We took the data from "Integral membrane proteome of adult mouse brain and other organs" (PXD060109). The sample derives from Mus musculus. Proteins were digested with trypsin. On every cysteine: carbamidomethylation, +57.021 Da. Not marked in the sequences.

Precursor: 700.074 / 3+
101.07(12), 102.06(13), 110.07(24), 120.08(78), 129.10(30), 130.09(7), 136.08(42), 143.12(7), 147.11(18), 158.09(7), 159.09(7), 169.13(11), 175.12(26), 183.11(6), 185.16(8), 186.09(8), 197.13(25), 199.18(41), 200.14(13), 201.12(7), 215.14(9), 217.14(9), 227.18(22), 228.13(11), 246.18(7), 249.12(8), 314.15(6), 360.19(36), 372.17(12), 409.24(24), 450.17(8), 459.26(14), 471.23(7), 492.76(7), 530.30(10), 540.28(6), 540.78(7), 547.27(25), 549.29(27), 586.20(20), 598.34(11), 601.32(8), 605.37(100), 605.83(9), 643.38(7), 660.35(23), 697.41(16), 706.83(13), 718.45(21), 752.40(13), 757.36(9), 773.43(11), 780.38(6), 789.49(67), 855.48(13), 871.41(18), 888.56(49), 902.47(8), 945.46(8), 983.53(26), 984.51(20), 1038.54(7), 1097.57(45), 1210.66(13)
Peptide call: LLAYHVSAQNLVAIPVYVK (prob. 99%)
PTMs: none
Chemical formula: C100H160N24O25
Share of listed intensity explained: 65%
Backbone bonds with an ion: 13 of 18
Species: Mus musculus
Neutral mass: 2097.200 Da
Marked peaks:
y1 +K 147.11
y2 +V 246.18
y3 +Y 409.24
y5 +PV 605.37
y6 +I 718.45
y7 +A 789.49
y8 +V 888.56
b2 +LL 227.18
b5 +AYH 598.34
b6 +V 697.41
b8 +SA 855.48
b9 +Q 983.53
b10 +N 1097.57
b10^2 549.29
b11 +L 1210.66
b11^2 605.83
y1-H2O 129.10
y1-NH3 130.09
b10-H2O^2 540.28
b10-NH3^2 540.78
a2 199.18
internal PV-CO 169.13
internal PV 197.13
internal NL-CO 200.14
internal NL 228.13
internal AQN 314.15
internal PVY 360.19
internal AYH 372.17
internal PVYV 459.26
internal AYHV 471.23
imm. Q 101.07
imm. H 110.07
imm. Y 136.08